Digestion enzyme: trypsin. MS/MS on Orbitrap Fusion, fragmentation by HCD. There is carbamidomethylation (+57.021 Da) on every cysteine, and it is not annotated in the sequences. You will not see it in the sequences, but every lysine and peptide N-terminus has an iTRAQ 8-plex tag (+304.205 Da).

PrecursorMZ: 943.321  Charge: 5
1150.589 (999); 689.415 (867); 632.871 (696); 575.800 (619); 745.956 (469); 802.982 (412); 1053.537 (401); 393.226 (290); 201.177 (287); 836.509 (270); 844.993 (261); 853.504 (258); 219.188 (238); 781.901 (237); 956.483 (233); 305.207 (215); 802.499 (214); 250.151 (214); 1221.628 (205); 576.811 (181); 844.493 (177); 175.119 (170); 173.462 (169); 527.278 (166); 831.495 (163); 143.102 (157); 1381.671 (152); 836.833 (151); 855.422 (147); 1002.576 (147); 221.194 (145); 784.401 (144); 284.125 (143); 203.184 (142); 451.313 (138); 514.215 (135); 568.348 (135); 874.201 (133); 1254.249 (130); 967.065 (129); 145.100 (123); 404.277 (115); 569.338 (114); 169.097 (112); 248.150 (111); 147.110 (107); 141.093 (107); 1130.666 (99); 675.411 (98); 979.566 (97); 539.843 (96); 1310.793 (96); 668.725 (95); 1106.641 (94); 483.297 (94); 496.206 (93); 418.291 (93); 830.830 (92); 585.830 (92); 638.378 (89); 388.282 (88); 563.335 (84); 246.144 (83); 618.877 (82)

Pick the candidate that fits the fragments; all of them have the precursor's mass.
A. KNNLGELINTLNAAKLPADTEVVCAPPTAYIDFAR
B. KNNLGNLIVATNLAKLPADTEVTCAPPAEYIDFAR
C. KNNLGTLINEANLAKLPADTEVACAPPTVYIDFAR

Candidate A, KNNLGELINTLNAAKLPADTEVVCAPPTAYIDFAR.

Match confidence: very high, 99%
Fragment assignments: 175.119 -> y1, 393.226 -> y3, 784.401 -> y6, 855.422 -> y7, 956.483 -> y8, 1053.537 -> y9, 527.278 -> y9(2+), 1150.589 -> y10, 575.800 -> y10(2+), 1221.628 -> y11, 1381.671 -> y12, 483.297 -> b3(2+), 539.843 -> b4(2+), 568.348 -> b5(2+), 632.871 -> b6(2+), 689.415 -> b7(2+), 745.956 -> b8(2+), 802.982 -> b9(2+), 853.504 -> b10(2+), 967.065 -> b12(2+), 1002.576 -> b13(2+), 1254.249 -> b15(2+), 836.509 -> b15(3+), 1310.793 -> b16(2+), 874.201 -> b16(3+), 781.901 -> y14-NH3(2+), 844.493 -> b10-H2O(2+), 844.993 -> b10-NH3(2+), 169.097 -> internal-PA, 284.125 -> internal-PAD, 514.215 -> internal-PADTE